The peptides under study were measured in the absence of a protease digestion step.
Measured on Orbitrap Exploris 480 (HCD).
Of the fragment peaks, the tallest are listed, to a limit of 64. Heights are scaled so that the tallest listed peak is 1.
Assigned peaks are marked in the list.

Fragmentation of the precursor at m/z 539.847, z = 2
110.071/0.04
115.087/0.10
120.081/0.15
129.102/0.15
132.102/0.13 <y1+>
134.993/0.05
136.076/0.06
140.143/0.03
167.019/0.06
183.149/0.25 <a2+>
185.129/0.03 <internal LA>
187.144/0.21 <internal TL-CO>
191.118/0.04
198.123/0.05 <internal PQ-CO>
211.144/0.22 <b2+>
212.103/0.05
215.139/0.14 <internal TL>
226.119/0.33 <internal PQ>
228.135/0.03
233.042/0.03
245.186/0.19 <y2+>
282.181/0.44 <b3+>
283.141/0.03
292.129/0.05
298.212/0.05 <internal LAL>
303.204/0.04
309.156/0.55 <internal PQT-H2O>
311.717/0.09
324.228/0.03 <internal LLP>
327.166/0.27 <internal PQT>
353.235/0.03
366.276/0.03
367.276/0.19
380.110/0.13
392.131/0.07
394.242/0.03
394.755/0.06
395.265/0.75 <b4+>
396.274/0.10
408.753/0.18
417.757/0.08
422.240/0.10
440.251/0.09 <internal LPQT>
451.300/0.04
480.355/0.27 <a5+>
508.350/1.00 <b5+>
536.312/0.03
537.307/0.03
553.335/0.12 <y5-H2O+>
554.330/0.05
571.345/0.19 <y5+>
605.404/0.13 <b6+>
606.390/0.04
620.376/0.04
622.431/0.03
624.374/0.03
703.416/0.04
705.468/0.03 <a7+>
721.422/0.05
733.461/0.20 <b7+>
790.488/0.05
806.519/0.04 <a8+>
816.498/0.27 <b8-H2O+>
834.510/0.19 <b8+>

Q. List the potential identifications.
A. PLALLPQTLL
Estimated probability: 0.99
Also possible: nothing close